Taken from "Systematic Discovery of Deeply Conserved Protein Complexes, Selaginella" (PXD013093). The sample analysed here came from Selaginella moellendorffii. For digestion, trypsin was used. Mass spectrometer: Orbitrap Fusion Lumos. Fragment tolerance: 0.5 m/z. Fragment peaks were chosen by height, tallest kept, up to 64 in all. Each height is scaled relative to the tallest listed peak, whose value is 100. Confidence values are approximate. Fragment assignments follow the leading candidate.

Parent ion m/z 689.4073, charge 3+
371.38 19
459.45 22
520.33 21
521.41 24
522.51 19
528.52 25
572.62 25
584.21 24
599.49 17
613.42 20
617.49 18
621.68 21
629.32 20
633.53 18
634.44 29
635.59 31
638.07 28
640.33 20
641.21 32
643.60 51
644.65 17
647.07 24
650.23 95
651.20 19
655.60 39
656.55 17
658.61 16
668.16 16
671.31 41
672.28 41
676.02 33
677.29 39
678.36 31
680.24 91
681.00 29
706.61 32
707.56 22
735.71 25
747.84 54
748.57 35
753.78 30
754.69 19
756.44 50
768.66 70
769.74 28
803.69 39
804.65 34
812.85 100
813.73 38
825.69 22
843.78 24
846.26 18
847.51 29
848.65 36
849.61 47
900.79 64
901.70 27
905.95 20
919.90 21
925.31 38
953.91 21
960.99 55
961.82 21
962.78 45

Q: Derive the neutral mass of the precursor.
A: 2065.200 Da. Working: subtract the proton mass 1.00728 from the m/z, then multiply by 3.

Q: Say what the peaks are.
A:
  812.85 y18++
  650.23 y15++
  768.66 b8
  900.79 y9
  960.99 b22++
  643.60 y6
  756.44 y17++ or y7
  655.60 b7
  925.31 b21++
  706.61 y16++
  769.74 b8 isotope
  901.70 y9 isotope
  572.62 y5
  584.21 b14++ or y13-H2O++
  843.78 y8
  825.69 b9
  459.45 y4
  621.68 y14++
  905.95 y20++
  644.65 y6 isotope
  656.55 b7 isotope

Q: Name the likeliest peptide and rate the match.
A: AGQSVLVLGGAGGVGSLAIQLAK, probability 0.99

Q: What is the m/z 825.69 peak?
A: Assignment for m/z 825.69: b9, i.e. the first 9 residues (AGQSVLVLG), charge 1+.

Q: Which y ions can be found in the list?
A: y4, y5, y6, y8, y9, y14, y15, y16, y18 and y20.

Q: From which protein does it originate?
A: Enoyl reductase (ER) domain-containing protein (SELMODRAFT_76590, D8QS05), residues 160 to 182; number of other genes with the same peptide: 1.